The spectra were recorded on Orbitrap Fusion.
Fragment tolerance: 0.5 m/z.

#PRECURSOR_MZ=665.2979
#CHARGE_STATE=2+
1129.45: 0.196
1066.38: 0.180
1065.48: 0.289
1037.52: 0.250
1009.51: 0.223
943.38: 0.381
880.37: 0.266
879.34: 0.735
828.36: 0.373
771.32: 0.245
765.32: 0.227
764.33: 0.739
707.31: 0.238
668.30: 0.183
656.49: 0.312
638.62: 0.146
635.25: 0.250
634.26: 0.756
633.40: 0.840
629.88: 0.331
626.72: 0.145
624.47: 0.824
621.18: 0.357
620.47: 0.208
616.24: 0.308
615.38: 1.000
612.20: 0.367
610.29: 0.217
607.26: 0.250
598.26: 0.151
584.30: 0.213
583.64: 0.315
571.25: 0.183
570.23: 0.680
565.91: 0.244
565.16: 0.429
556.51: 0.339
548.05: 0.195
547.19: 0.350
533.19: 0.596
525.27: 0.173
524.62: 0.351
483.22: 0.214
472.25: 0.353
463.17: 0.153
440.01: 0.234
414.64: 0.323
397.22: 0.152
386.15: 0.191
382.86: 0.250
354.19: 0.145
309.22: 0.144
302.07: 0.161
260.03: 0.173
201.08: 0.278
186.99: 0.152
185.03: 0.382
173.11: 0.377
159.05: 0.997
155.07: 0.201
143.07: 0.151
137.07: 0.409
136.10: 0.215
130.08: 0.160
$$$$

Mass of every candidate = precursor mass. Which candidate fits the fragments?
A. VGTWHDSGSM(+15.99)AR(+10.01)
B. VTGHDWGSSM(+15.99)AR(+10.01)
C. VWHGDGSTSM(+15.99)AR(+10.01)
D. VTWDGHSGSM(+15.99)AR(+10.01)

D = VTWDGHSGSM(+15.99)AR(+10.01). Matches (b and y ions) = 4 for A, 6 for B, 2 for C and 13 for D.

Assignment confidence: near certain
Fragment assignments: {"159.05": "immonium W", "173.11": "a2", "185.03": "y1", "201.08": "b2", "386.15": "y3-NH3 or y7++", "414.64": "y8++", "472.25": "y9++ or y4-H2O", "547.19": "y5", "565.16": "y10++", "634.26": "y6", "635.25": "y6 M+1", "656.49": "precursor-H2O++", "668.30": "a6", "771.32": "y7", "828.36": "y8", "943.38": "y9", "1129.45": "y10"}